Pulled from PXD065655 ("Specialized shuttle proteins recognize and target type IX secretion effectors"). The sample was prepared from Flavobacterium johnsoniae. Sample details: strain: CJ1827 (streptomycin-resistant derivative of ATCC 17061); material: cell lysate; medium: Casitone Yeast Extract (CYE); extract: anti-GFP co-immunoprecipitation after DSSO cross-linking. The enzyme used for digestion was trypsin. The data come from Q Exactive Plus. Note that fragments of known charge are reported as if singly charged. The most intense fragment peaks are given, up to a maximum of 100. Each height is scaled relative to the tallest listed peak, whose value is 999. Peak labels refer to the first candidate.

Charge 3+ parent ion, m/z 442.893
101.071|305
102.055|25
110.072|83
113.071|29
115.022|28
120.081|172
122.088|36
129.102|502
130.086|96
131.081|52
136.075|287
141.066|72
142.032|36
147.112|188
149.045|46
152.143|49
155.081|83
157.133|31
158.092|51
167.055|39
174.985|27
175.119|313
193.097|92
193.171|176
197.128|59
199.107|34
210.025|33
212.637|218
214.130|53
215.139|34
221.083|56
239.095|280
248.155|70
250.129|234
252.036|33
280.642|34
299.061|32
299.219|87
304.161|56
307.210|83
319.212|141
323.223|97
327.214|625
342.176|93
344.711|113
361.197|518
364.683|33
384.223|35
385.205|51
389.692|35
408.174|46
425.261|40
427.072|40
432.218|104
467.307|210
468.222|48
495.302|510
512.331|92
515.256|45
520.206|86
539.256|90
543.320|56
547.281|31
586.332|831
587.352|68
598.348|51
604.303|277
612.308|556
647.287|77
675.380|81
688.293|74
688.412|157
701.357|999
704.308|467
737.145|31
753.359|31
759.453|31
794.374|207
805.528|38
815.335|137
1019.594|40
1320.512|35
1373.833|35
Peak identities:
  175.119 y1
  361.197 y2
  647.287 y5
  704.308 y6
  214.130 b1
  327.214 b2
  212.637 b3²⁺
  495.302 b4
  248.155 b4²⁺
  158.092 y1-NH3
  815.335 y7-NH3
  408.174 y7-NH3²⁺
  299.219 a2
  467.307 a4
  101.071 immonium Q
Best match: (cam)-RIPAQGGNDWR
Assignment confidence: probable
PTMs: carbamidomethylation on the N-terminus; Formula: C56H87N21O17; Calculated mass: 1325.6589 Da; Bonds covered: 8 of 10; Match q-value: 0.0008; Precursor neutral mass: 1325.657 Da; Residues whose order the peaks leave open: G7-D9